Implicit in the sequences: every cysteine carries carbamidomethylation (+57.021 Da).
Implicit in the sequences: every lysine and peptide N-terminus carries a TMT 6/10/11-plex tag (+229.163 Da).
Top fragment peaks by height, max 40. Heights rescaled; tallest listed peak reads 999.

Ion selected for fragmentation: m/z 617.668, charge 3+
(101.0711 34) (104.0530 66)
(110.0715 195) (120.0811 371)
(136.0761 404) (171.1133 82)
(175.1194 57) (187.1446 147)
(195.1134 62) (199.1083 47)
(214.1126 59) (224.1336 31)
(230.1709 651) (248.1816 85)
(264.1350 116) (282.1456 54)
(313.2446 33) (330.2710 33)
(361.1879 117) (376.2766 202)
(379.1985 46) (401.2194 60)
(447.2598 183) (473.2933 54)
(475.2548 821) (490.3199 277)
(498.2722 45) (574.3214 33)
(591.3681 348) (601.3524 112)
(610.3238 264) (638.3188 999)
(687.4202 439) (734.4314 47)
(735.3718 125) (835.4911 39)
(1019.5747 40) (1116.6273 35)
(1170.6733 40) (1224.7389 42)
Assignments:
- b3, 638.3188
- b2, 475.2548
- whole tag, 230.1709
- imm. Y, 136.0761
- imm. F, 120.0811
- y3, 591.3681
- y2, 490.3199
- a3, 610.3238
- y1, 376.2766
- a2, 447.2598
- b4, 735.3718
- PPS-H2O internal, 264.1350
- PT-CO internal, 171.1133
- imm. M, 104.0530
- PP internal, 195.1134
- y2-NH3, 473.2933
- PPS internal, 282.1456
- PT internal, 199.1083
- PPPS internal, 379.1985
- y7, 1019.5747
- y5, 835.4911
- y8, 1116.6273
Likeliest peptide: NMYPPPSFPTNK
Reliability: 0.99
PTMs: only the fixed ones
Chemical formula: C80[13C]8H133N17[15N]2O22S
Calculated monoisotopic mass: 1849.9802 Da
Matched intensity: 77%
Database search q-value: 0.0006

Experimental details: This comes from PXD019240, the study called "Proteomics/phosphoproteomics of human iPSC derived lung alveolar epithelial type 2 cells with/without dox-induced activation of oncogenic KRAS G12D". The origin of the sample is Homo sapiens. Conditions of this sample: strain: iPSC line with NKX2-1 GFP and SFTPC tdTomato reporters; material: iPSC-derived alveolar epithelial type 2 cells; genotype: doxycycline-inducible KRAS G12D in AAVS1; extract: whole proteome; tmt mix: doxycycline vs vehicle. Proteins were subjected to digestion with trypsin. Acquisition instrument: Q Exactive HF-X. Fragments with a clear isotope pattern were recalculated as singly charged ions.